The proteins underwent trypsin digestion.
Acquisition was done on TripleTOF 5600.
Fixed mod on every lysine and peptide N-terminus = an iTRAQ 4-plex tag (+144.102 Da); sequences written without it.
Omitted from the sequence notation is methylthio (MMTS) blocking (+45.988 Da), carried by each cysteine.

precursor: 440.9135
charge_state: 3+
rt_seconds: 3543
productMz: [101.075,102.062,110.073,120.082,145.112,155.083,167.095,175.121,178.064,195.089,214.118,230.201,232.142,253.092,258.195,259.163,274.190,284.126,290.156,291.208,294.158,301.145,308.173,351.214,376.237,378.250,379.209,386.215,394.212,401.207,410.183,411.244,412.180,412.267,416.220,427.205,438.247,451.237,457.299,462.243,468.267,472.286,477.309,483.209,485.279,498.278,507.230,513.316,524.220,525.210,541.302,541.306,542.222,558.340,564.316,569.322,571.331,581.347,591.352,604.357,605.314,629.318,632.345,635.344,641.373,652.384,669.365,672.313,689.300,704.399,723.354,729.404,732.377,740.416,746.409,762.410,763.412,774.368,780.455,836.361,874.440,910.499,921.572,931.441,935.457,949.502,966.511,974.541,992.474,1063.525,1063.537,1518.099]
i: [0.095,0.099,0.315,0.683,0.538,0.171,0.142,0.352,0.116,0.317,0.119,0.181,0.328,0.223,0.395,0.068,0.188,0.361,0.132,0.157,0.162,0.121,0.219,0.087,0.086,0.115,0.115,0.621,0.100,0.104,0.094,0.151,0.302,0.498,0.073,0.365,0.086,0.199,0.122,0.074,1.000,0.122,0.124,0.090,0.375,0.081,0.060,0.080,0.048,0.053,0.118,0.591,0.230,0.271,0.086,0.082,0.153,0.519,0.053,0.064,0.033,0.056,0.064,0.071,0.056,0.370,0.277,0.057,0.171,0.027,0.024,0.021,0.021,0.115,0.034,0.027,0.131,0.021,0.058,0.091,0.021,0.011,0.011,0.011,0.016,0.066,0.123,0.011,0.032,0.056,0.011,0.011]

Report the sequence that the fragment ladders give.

The precursor appears at m/z 440.9135 with charge 3+; its neutral mass is 1319.719 Da.

y-ion series, C-terminus onward, starting at 19.018 (water plus a proton):
y1 175.121: +156.103 = R
y2 274.190: +99.069 = V
y3 411.244: +137.054 = H
y4 468.267: +57.023 = G
y5 581.347: +113.080 = L/I
y6 652.384: +71.037 = A
y7 780.455: +128.071 = Q
y9 966.511: +186.056 = a gap that could be A + D, or E + G
Remaining mass between the last y ion and MH+: 354.21 = an open gap

Here is the b series, read from the N-terminus and starting from a proton (1.007):
b1 258.195: +257.188 = L/I with the terminal +144.10
b3 412.267: +154.072 = a gap that could be G + P
b4 541.306: +129.039 = E
b5 669.365: +128.059 = Q
b6 740.416: +71.051 = A

Between the cleavages of b 258.195 and y 966.511, by the precursor mass: 97.03 = P
Between the cleavages of b 412.267 and y 966.511, by the precursor mass: 57.04 = G

The peptide in the match is LPGEQAIGHVR, at 1319.743 Da by calculation. These steps cannot tell L from I.

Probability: 99%
Identified fragments: {"468.267": "y4", "541.306": "b4", "581.347": "y5", "412.267": "b3", "258.195": "b1", "652.384": "y6", "284.126": "internal PGE", "175.121": "y1", "110.073": "imm H", "412.180": "internal PGEQ", "669.365": "b5", "308.173": "internal IGH", "451.237": "y4-NH3", "274.190": "y2", "230.201": "a1", "294.158": "internal GHV", "411.244": "y3", "763.412": "y7-NH3", "966.511": "y9", "379.209": "internal AIGH", "740.416": "b6", "394.212": "y3-NH3", "564.316": "y5-NH3", "513.316": "a4", "949.502": "y9-NH3", "780.455": "y7", "641.373": "a5", "910.499": "b8"}